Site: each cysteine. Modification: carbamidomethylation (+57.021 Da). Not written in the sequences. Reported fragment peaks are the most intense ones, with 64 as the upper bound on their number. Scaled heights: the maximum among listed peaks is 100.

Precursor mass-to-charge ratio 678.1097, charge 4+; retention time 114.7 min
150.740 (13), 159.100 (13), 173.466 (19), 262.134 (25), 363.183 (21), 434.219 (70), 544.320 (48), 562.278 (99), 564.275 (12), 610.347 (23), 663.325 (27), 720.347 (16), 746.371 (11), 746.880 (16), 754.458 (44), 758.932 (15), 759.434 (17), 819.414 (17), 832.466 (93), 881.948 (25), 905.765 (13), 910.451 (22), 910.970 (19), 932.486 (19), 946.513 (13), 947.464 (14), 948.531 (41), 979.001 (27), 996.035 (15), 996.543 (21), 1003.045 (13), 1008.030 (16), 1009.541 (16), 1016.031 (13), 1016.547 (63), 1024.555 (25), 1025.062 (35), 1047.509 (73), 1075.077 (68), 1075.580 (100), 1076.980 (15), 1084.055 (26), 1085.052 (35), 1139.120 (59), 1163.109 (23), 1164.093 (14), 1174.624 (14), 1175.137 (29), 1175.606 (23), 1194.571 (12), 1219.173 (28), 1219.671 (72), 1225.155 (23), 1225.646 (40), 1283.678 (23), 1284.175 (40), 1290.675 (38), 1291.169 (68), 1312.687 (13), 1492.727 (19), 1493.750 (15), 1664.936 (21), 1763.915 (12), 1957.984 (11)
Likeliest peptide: AGELRLPHGTVATPVFMPVGTQATMK - 0.99
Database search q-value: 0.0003
From protein: Queuine tRNA-ribosyltransferase catalytic subunit 1 (Qtrt1, Q9JMA2)
Protein's organism: Mus musculus
Precursor neutral mass: 2708.410 Da
Ion assignments: 1075.58 c21^2 isotope | 562.28 z5 | 832.47 c16^2 | 1047.51 z10 | 1219.67 c12 | 434.22 z4 | 1075.08 c21^2 | 1291.17 c25^2 isotope | 1139.12 c22^2 | 544.32 c5 | 754.46 c7 | 948.53 c9 | 1225.65 c24^2 isotope | 1290.68 c25^2 | 1025.06 c20^2 isotope | 663.33 z6 | 979.00 z19^2 | 1084.06 z21^2 | 1024.56 c20^2 | 262.13 z2 | 881.95 z17^2 | 1225.16 c24^2 | 610.35 c12^2 | 910.45 z18^2 | 363.18 z3 | 996.54 c19^2 isotope | 932.49 y9 | 759.43 c15^2 isotope | 819.41 z8 | 720.35 z7 | 996.04 c19^2 | 758.93 c15^2 | 1174.62 c23^2 | 946.51 c18^2 | 1194.57 z11 | 1763.92 z17+1 | 1957.98 z19+1 | 746.37 z14^2

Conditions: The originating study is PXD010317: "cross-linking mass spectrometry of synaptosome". Species of origin: Mus musculus. Recorded for this sample: run type: fraction series; strain: C57BL/6; material: hippocampus; extract: synaptosome fraction; treatment: DSSO cross-linking; fraction: SCX fraction 17. Protease: trypsin. MS/MS on LTQ Orbitrap Elite, fragmentation by ETD.